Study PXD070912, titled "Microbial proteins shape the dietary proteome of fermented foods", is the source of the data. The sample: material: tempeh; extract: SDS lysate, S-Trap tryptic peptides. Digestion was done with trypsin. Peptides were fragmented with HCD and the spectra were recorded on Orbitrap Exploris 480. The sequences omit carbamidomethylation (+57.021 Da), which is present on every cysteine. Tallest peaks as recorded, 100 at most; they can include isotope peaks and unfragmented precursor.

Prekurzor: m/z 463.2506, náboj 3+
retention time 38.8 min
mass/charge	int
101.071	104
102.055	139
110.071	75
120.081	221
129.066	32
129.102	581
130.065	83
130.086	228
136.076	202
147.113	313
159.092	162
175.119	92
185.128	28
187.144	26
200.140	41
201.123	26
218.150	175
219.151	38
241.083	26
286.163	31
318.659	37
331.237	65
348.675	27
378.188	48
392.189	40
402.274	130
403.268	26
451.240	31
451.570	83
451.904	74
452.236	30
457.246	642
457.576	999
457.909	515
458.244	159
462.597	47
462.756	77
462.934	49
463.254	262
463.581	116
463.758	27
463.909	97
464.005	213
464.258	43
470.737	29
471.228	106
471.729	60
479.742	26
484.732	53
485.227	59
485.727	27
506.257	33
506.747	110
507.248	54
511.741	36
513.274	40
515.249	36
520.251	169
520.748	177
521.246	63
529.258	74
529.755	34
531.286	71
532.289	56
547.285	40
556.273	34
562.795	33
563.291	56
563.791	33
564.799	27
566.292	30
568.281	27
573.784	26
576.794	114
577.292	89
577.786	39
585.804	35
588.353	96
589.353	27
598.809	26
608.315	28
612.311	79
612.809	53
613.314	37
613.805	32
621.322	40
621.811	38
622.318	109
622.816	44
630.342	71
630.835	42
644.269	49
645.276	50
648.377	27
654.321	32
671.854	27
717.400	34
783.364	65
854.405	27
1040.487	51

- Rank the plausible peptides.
  - QKREEEWALAK (confidence 99%)

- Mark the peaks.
  parent-NH3+++ 457.576
parent-H2O+++ 457.246
y1-H2O 129.102
parent-NH3+++ isotope 457.909
y1 147.113
parent+++ 463.254
y1-NH3 130.086
b2-H2O++ 120.081
b8-NH3++ 520.748
y2 218.150
b8-H2O++ 520.251
immonium W 159.092
parent-NH3+++ 2nd isotope 458.244
immonium E 102.055
y4 402.274
b9-H2O++ 576.794
a1 101.071
y5 588.353
b9-H2O++ isotope 577.292
b10-H2O++ 612.311
b8++ 529.258
y10++ 630.342
y3 331.237
b6-NH3 783.364
b8-NH3++ isotope 521.246
b7-NH3++ 485.227
b10-H2O++ isotope 612.809
b7-H2O++ 484.732
b8-NH3 1040.487
y2-H2O 200.140
b6-NH3++ 392.189
b10++ 621.322
y2 isotope 219.151
b10-H2O++ 2nd isotope 613.314
b9++ 585.804
y6 717.400
b8++ isotope 529.755
b5-NH3 654.321
y5-NH3++ 286.163
y9++ 566.292
int(AL) 185.128
y5 isotope 589.353
b7-NH3++ isotope 485.727
y2-NH3 201.123

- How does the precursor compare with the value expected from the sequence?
  Computed m/z 463.2491, giving +3.2 ppm error.